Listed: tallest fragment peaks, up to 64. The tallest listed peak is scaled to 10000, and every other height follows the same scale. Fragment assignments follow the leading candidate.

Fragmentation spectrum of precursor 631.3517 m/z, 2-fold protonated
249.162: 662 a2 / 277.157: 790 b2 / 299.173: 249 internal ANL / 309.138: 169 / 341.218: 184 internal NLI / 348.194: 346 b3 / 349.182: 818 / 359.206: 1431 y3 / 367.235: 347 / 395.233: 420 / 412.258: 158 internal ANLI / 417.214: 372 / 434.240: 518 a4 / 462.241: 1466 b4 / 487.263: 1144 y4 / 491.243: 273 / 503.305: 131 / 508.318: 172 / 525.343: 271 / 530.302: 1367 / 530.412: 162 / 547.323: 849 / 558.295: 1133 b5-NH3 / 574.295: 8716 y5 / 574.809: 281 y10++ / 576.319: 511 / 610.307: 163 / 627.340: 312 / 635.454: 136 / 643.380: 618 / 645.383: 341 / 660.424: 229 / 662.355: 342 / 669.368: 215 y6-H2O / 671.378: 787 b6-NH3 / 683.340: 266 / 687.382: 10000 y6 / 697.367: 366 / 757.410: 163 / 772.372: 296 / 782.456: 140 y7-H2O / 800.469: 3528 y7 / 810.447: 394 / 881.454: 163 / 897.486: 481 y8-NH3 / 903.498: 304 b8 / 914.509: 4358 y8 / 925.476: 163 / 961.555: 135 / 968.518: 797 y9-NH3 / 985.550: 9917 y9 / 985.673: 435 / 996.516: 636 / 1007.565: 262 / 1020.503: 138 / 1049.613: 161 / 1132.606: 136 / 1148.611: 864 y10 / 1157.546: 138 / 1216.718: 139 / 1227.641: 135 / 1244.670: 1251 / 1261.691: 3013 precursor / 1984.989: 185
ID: LYANLISQPSR, near certain
Formula: C56H92N16O17
Intensity explained: 79%
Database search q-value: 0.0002
Observed mass: 1260.689 Da
Stretches of unproven order: P9-R11

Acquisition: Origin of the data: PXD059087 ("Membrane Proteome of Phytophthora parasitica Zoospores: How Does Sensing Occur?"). Sample species: Phytophthora nicotianae. The sample: material: zoospore flagella membrane fraction; time: zoospore stage; medium: V8 liquid medium, then 2% water agar for 7 days, zoospores released in water; extract: membrane-enriched (Mem-PER), SDS-PAGE gel band in-gel tryptic digest. Cleavage enzyme: trypsin. Mass spectrometer: timsTOF Pro.